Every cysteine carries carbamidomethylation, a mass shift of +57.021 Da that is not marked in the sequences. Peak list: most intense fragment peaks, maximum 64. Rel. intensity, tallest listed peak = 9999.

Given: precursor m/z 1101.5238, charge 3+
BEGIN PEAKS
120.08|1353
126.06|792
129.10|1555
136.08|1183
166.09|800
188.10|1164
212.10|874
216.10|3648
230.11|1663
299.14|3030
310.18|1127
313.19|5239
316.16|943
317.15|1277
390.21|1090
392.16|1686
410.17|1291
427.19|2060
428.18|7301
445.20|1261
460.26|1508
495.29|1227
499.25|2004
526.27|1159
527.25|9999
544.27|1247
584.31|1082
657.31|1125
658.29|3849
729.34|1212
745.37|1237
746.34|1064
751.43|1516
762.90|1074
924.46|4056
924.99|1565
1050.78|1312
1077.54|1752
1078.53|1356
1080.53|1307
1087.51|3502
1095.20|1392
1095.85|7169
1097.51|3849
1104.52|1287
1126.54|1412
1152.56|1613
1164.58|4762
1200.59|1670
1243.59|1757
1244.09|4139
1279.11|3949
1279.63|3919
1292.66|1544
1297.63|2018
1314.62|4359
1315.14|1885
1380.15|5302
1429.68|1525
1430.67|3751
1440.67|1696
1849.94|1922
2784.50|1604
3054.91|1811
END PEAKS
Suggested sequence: QSTQVMAASMSAFDPLKNQDEINKNVMSAF (90%)
PTMs: none
Formula: C140H224N38O48S3
Error: +2.4 ppm
Share of listed intensity explained: 52%
Bond coverage: 10 of 29
Organism: Homo sapiens
Neutral mass: 3301.550 Da
Order not shown by the fragments: Q1-S2, S9-D14, P15-D20, E21-A29
Identified fragments: immonium F = 120.08 | y(1) = 166.09 | a(2) = 188.10 | int TQ-H2O = 212.10 | b(2) = 216.10 | int TQ = 230.11 | b(3)-H2O = 299.14 | b(3) = 317.15 | b(4)-H2O = 427.19 | b(4)-NH3 = 428.18 | b(4) = 445.20 | b(5)-H2O = 526.27 | b(5)-NH3 = 527.25 | b(5) = 544.27 | b(6)-H2O = 657.31 | b(6)-NH3 = 658.29 | b(7) = 746.34 | y(16)^2 = 924.46 | p-NH3^3 = 1095.85 | y(10) = 1152.56 | y(22)^2 = 1243.59 | y(22)^2+i = 1244.09 | y(23)^2 = 1279.11 | y(24)^2 = 1314.62 | y(25)^2 = 1380.15 | y(26)^2 = 1429.68

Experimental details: Biological source: Homo sapiens. The experiment used HCD for fragmentation.